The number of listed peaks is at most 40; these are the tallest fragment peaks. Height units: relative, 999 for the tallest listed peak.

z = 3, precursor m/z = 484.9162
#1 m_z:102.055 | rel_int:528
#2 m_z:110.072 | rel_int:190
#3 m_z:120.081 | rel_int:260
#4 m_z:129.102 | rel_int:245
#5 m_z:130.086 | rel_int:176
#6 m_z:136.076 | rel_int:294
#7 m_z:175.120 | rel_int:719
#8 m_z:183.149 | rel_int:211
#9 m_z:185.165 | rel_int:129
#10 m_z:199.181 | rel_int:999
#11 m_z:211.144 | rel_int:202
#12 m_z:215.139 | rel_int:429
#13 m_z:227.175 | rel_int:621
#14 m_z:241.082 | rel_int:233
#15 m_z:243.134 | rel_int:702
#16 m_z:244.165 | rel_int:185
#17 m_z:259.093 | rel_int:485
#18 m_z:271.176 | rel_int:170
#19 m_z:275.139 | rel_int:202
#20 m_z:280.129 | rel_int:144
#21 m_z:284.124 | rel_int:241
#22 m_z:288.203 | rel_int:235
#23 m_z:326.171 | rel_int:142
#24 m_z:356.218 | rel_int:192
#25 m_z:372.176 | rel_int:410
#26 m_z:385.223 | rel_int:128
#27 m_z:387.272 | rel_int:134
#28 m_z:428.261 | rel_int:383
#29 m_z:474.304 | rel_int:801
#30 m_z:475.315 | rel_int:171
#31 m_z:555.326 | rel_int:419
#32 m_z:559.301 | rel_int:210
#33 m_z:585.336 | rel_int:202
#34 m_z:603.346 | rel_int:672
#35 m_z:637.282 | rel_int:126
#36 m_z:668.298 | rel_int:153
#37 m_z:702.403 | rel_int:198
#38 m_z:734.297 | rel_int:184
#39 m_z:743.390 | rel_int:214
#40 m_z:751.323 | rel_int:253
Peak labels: 175.120 [y1 +R], 288.203 [y2 +I], 387.272 [y3 +V], 474.304 [y4 +S], 603.346 [y5 +E], 637.282 [b5], 751.323 [b6 +N], 271.176 [y2-NH3], 585.336 [y5-H2O], 734.297 [b6-NH3], 102.055 [imm. E], 136.076 [imm. Y]
What it could be:
- KSYEENVESVIR [high, 99%]
Modifications: none; Precursor error: +0.8 ppm; Share of listed intensity explained: 34%; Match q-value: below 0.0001; Organism: Myxococcus xanthus; Measured neutral mass: 1451.727 Da; Residues whose order the peaks leave open: K1-E5

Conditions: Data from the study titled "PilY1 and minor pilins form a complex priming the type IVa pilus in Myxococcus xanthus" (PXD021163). Biological source: Myxococcus xanthus DK 1622. Sample details: strain: DK1622 derivative. Protease: trypsin. Acquisition instrument: Q Exactive.